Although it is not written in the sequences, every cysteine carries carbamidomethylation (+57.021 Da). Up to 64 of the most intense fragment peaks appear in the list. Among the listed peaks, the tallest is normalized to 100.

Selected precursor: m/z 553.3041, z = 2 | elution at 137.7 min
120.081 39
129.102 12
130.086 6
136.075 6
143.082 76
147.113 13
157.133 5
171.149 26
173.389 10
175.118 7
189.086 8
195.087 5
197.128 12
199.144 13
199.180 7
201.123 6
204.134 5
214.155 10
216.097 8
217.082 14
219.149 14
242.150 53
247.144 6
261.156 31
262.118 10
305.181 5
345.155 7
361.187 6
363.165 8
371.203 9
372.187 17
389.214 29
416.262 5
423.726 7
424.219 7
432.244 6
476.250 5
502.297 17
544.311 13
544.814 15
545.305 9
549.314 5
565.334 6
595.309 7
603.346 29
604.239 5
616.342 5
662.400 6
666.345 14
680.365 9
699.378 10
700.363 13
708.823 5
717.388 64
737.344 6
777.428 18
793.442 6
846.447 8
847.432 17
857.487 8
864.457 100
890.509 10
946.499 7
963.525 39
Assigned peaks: 147.113 y1; 204.134 y2; 261.156 y3; 502.297 y5; 603.346 y6; 864.457 y8; 963.525 y9; 143.082 b1; 242.150 b2; 389.214 b3; 717.388 b6; 129.102 y1-H2O; 130.086 y1-NH3; 371.203 y4-H2O; 372.187 y4-NH3; 846.447 y8-H2O; 847.432 y8-NH3; 423.726 y8-H2O²⁺; 424.219 y8-NH3²⁺; 946.499 y9-NH3; 699.378 b6-H2O; 700.363 b6-NH3; 214.155 a2; 216.097 int(NT); 219.149 int(VF-CO); 247.144 int(VF); 262.118 int(FN); 345.155 int(FNT-H2O); 361.187 int(VFN); 363.165 int(FNT); 476.250 int(FNTL); 120.081 Imm-F
Peptide call: [Carbamyl]-VVFNTLQGGK, probability 85%
Molecular formula: C49H80N14O15; Calculated monoisotopic mass: 1104.5928 Da; Error: +0.8 ppm; Cleavages seen: 9 of 9; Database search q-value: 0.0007; Neutral mass: 1104.594 Da; Order not fixed by the main ion series: none

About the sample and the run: Fecal microbes isolated by differential centrifugation; triflic acid protein extraction, reduction, alkylation, trypsin digestion (or FP-probe streptavidin enrichment); C18 desalting; 4 h nano C18 gradient; Orbitrap Fusion DDA, MS1 120K, MS2 30K. Sample details: organism: human gut microbiota; material: fecal microbes (stool). Digestion protease: trypsin. Fragmentation by HCD; spectra measured on Orbitrap Fusion.